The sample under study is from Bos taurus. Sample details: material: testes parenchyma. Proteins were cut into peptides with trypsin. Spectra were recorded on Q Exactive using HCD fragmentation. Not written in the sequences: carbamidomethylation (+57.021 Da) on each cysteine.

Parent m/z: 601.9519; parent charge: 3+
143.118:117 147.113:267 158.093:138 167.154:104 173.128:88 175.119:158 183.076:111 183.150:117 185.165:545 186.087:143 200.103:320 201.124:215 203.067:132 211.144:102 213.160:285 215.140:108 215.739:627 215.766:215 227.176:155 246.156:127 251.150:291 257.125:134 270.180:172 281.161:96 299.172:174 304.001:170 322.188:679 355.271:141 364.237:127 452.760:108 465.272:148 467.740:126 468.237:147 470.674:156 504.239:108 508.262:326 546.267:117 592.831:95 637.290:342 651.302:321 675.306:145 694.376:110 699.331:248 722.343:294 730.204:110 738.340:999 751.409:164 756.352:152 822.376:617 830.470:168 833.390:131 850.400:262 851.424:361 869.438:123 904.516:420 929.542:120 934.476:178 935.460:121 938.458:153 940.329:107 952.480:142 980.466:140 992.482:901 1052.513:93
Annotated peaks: y1 +K = 147.113, y6 = 699.331, y8 +AV = 869.438, b2 +NA = 186.087, y8-H2O = 851.424, a2 = 158.093
Match: NASTFEDVAAVSSSYQK 90%
Calculated mass: 1802.8323 Da
Precursor error: +0.9 ppm
Backbone bonds with an ion: 4 of 16
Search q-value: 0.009
Protein's organism: Bos taurus
Looks chimeric with: LHLGTTQNSLTEADFR (3+, m/z 601.64): y1 = 175.119, b2 = 251.150, y2 = 322.188, b3 = 364.237, y5 = 637.290, y6 = 738.340, b7 = 751.409, y8 = 938.458, b9 = 952.480